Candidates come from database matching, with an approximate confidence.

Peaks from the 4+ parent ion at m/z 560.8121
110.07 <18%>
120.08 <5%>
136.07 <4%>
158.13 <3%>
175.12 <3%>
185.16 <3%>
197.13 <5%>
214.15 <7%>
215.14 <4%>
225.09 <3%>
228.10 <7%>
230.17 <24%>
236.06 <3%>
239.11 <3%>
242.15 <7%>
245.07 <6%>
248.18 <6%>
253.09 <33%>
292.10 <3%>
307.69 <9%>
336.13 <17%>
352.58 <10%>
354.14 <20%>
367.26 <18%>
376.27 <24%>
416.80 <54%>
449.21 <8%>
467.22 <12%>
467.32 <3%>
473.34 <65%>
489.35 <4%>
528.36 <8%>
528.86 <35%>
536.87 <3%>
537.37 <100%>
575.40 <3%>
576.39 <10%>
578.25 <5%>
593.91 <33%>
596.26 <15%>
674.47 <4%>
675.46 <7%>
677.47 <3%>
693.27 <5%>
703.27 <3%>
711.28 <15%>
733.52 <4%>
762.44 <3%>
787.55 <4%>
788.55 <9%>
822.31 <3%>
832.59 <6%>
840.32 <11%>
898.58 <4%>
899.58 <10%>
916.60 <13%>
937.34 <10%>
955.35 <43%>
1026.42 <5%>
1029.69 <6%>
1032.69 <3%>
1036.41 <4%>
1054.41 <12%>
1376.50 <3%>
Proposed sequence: DHTLEDEDVIQIVK[TMT6plex]K[TMT6plex], 99%
Calculated monoisotopic mass: 2239.2466 Da
Explained intensity: 80%
Protein: Developmentally-regulated GTP-binding protein 1 (Drg1, P32233)
Protein's organism: Mus musculus
Observed mass: 2239.219 Da
Peaks accounted for: immonium H = 110.07, internal-TL-H2O = 197.13, internal-IQ-CO = 214.15, internal-TL = 215.14, a2 = 225.09, cleaved tag = 230.17, internal-HT = 239.11, internal-IQ = 242.15, internal-ED = 245.07, b2 = 253.09, b3-H2O = 336.13, b3 = 354.14, y2++ = 367.26, y1 = 376.27, y3++ = 416.80, b4-H2O = 449.21, b4 = 467.22, y4++ = 473.34, y5-NH3++ = 528.86, y5++ = 537.37, b5-H2O = 578.25, y6++ = 593.91, b5 = 596.26, b6-H2O = 693.27, b6 = 711.28, y2 = 733.52, b7-H2O = 822.31, y3 = 832.59, b7 = 840.32, b8-H2O = 937.34, b8 = 955.35, a9 = 1026.42, b9-H2O = 1036.41, b9 = 1054.41

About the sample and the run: The sample is from Mus musculus. The sample: run type: fraction series; material: striatum; mixed conditions: vehicle + L-dopa and sitagliptin + L-dopa; fraction: fraction 09. The enzyme used for digestion was trypsin. Instrument: Orbitrap Exploris 240 (fragmentation by HCD).